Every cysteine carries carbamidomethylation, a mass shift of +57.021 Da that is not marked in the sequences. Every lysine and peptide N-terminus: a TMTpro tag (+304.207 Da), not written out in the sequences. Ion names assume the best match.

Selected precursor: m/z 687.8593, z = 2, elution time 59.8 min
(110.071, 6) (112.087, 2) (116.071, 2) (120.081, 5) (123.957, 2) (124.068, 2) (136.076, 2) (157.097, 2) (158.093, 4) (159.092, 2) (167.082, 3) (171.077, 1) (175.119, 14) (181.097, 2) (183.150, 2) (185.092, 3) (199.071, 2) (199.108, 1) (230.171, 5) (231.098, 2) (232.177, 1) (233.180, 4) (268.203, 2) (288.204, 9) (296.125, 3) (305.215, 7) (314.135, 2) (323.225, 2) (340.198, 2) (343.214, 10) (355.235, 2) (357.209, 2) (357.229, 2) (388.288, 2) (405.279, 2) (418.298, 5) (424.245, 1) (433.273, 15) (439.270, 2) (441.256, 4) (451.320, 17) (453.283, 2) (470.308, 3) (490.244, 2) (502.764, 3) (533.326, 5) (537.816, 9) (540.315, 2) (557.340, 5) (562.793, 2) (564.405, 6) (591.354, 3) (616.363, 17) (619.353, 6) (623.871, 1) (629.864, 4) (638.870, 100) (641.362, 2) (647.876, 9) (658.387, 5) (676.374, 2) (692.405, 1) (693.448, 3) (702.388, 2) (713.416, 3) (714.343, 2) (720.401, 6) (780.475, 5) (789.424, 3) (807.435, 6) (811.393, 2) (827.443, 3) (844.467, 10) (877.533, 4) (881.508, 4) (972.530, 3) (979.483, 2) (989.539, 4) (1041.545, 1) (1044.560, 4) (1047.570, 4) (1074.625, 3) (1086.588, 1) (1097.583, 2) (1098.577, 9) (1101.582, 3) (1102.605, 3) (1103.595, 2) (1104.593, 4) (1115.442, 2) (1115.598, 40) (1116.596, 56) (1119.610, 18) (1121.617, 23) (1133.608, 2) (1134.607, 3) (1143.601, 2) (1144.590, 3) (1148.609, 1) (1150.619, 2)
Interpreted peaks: 175.119 [y1]; 288.204 [y2]; 433.273 [b1]; 619.353 [b2]; 720.401 [b3]; 807.435 [b4]; 158.093 [y1-NH3]; 357.229 [y3-H3PO4]; 470.308 [y4-H3PO4]; 557.340 [y5-H3PO4]; 658.387 [y6-H3PO4]; 844.467 [y7-H3PO4]; 702.388 [b3-H2O]; 789.424 [b4-H2O]; 989.539 [b6-H3PO4]; 405.279 [a1]; 591.354 [a2]; 692.405 [a3]; 638.870 [prec-H3PO4^2]; 112.087 [imm R-NH3]; 159.092 [imm W]; 305.215 [tag ion]
Peptide: QWTSLS[+79.9663]LR [0.99]
Modifications: phosphorylation on S6
Formula: C52[13C]7H97N14[15N]2O19P
Monoisotopic mass: 1373.7029 Da
Precursor error: +0.8 ppm
Matched intensity: 35%
From protein: LIM domain and actin-binding protein 1 (LIMA1, Q9UHB6)
Species: Homo sapiens
Observed mass: 1373.704 Da

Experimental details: This sample is of Homo sapiens origin. The sample was digested using trypsin. MS/MS on Orbitrap Exploris 480, fragmentation by HCD.